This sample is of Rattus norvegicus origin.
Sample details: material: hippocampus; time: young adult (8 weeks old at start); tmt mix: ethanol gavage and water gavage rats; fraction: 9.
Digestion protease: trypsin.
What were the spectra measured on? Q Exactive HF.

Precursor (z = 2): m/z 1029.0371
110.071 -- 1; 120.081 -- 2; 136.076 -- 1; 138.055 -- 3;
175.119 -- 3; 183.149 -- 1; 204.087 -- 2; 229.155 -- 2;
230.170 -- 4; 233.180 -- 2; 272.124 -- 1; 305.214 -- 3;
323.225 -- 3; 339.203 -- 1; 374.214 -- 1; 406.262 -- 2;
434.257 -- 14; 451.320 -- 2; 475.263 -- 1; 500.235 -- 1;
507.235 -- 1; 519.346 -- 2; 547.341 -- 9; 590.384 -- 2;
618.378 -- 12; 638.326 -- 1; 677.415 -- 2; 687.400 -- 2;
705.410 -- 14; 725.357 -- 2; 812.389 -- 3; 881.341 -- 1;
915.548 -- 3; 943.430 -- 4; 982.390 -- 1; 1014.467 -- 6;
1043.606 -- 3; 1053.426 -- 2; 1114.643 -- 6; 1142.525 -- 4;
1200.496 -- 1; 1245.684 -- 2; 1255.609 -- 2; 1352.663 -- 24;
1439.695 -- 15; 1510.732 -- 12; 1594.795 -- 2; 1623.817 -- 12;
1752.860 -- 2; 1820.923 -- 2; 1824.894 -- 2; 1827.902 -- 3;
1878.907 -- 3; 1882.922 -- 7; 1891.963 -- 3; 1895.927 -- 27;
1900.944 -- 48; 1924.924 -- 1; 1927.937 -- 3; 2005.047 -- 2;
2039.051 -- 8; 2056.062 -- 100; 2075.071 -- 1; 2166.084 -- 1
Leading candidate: [TMTpro]-ELASPLQAMSSYTAAGR
Confidence in the match: 99%
Elemental formula: C82[13C]7H146N22[15N]2O29S | Source protein: Neurolysin, mitochondrial (Nln, P42676) | Taxon: Rattus norvegicus
Annotation:
175.119: y1
374.214: y4
475.263: y5
638.326: y6
725.357: y7
812.389: y8
943.430: y9
1014.467: y10
1142.525: y11
1255.609: y12
1352.663: y13
1439.695: y14
1510.732: y15
1623.817: y16
434.257: b1
547.341: b2
618.378: b3
705.410: b4
915.548: b6
1043.606: b7
1114.643: b8
1245.684: b9
687.400: b4-H2O
406.262: a1
519.346: a2
590.384: a3
677.415: a4
339.203: internal PLQ
136.076: imm Y
305.214: intact tag